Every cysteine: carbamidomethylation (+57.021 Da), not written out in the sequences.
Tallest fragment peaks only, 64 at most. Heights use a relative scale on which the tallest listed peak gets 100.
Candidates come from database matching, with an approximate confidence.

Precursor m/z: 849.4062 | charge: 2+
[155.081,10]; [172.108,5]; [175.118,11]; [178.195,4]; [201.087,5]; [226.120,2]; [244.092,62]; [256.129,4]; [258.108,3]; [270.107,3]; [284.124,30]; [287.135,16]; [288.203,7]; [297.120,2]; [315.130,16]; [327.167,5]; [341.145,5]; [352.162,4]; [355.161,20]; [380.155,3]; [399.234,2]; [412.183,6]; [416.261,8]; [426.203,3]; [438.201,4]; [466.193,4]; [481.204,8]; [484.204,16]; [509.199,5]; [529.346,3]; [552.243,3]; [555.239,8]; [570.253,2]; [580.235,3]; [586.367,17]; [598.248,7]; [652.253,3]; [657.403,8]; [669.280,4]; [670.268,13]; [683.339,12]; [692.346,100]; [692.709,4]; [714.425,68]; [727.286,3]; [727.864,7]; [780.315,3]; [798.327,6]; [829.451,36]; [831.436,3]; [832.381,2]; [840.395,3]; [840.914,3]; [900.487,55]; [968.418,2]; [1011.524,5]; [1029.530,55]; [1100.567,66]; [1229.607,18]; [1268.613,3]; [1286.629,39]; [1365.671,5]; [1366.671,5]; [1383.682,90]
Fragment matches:
| m/z | ion |
|---|---|
| 175.12 | y1 |
| 288.20 | y2 |
| 416.26 | y3 |
| 529.35 | y4 |
| 586.37 | y5 |
| 657.40 | y6 |
| 714.43 | y7 |
| 829.45 | y8 |
| 900.49 | y9 |
| 1029.53 | y10 |
| 1100.57 | y11 |
| 1229.61 | y12 |
| 1286.63 | y13 |
| 1383.68 | y14 |
| 692.35 | y14^2 |
| 727.86 | y15^2 |
| 244.09 | b3 |
| 315.13 | b4 |
| 412.18 | b5 |
| 598.25 | b7 |
| 669.28 | b8 |
| 798.33 | b9 |
| 399.23 | y3-17 |
| 1011.52 | y10-18 |
| 1268.61 | y13-18 |
| 1365.67 | y14-18 |
| 683.34 | y14-18^2 |
| 297.12 | b4-18 |
| 580.24 | b7-18 |
| 780.32 | b9-18 |
| 287.14 | a4 |
| 570.25 | a7 |
| 840.40 | parent-18^2 |
| 155.08 | internal-PG |
| 201.09 | internal-EA |
| 226.12 | internal-APG |
| 258.11 | internal-GEA |
| 284.12 | internal-DAP |
| 341.15 | internal-GDAP |
| 355.16 | internal-APGE |
| 484.20 | internal-PGEAE |
| 555.24 | internal-PGEAEA |
| 1366.67 | y14-18 13C |
Peptide: AGDAPGEAEADGAGLQLR
Match confidence: very high, 99%
Mods: none; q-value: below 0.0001; Order taken from the database: A1-D3

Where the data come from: Organism of origin: Homo sapiens. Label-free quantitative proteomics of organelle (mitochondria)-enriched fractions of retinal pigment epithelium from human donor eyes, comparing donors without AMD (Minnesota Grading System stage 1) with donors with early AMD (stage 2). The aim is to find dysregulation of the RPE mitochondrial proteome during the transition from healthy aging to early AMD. Conditions of this sample: material: retinal pigment epithelium, organelle-enriched fraction; clinical group: no AMD (Minnesota Grading System stage 1). The digesting enzyme was trypsin. Measurements were performed with Orbitrap Fusion Lumos as the instrument.